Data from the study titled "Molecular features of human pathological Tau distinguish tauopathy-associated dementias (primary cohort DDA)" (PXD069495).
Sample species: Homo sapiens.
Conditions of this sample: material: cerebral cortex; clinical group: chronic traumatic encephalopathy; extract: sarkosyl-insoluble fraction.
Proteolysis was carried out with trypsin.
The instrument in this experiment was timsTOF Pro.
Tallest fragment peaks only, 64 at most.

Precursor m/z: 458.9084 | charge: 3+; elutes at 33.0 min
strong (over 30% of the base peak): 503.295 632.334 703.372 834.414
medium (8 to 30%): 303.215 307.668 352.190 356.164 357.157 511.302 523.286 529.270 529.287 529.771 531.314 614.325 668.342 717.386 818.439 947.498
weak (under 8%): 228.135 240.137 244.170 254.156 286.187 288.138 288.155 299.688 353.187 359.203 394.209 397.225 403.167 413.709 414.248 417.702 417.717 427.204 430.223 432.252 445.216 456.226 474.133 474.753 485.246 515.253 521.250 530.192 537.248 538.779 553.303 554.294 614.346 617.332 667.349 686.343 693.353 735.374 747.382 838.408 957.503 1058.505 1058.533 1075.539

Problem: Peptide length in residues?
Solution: It contains 12 residues.

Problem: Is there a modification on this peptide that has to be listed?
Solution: No, none.

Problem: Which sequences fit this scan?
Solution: EAVQLMAEAEKR 99%

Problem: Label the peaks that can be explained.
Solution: 303.215 y2 | 432.252 y3 | 503.295 y4 | 632.334 y5 | 703.372 y6 | 352.190 y6^2+ | 834.414 y7 | 417.717 y7^2+ | 947.498 y8 | 1075.539 y9 | 286.187 y2-NH3 | 414.248 y3-H2O | 614.325 y5-H2O | 307.668 y5-H2O^2+ | 686.343 y6-NH3 | 1058.533 y9-NH3 | 529.270 y9-H2O^2+ | 529.771 y9-NH3^2+ | 523.286 b5-H2O | 228.135 int VQ | 403.167 int MAEA

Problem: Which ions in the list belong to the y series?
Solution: y2, y3, y4, y5, y6, y7, y8 and y9.

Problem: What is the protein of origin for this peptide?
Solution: Beta-soluble NSF attachment protein (NAPB, Q9H115), residues 9 to 20.

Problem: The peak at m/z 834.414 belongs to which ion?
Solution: The signal at m/z 834.414 is annotated y7: the last 7 residues (MAEAEKR), charge 1+.